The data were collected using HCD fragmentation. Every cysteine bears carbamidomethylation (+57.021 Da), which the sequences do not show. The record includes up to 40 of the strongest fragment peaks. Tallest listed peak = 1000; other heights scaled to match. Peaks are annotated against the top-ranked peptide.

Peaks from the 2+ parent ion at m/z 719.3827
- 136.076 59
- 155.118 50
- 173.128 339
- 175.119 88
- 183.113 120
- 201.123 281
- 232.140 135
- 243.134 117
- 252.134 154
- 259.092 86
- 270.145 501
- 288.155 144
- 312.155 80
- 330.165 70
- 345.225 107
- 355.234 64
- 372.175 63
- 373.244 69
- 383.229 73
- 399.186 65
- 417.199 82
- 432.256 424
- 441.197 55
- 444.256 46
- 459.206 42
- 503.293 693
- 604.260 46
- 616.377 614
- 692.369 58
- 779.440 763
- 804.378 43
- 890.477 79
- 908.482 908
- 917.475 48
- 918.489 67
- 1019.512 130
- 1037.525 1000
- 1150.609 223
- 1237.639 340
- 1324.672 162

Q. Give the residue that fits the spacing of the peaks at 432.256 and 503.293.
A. The spacing of 71.037 matches alanine (A), whose residue mass is 71.037.

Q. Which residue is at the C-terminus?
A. Arginine, written R.

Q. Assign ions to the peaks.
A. 175.119 = y(1), 232.140 = y(2), 345.225 = y(3), 432.256 = y(4), 503.293 = y(5), 616.377 = y(6), 779.440 = y(7), 908.482 = y(8), 1037.525 = y(9), 1150.609 = y(10), 1237.639 = y(11), 1324.672 = y(12), 201.123 = b(2), 288.155 = b(3), 890.477 = y(8)-H2O, 1019.512 = y(9)-H2O, 183.113 = b(2)-H2O, 270.145 = b(3)-H2O, 383.229 = b(4)-H2O, 804.378 = b(7)-H2O, 173.128 = a(2), 243.134 = int LE, 259.092 = int EE, 312.155 = int SLE-H2O, 330.165 = int SLE, 372.175 = int LEE, 417.199 = int SSLE, 459.206 = int SLEE, 136.076 = immonium Y

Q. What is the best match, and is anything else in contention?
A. LSSLEEYLASLGR (99%)

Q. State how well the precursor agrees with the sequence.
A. Error in ppm: -0.2 (calculated m/z 719.3828).

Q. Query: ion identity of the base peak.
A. It is y(9) at m/z 1037.525: the last 9 residues (EEYLASLGR), charge 1+.

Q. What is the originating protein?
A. Neuroglobin (NGB, Q9NPG2), residues 82 to 94.

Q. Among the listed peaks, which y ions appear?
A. y1, y2, y3, y4, y5, y6, y7, y8, y9, y10, y11 and y12.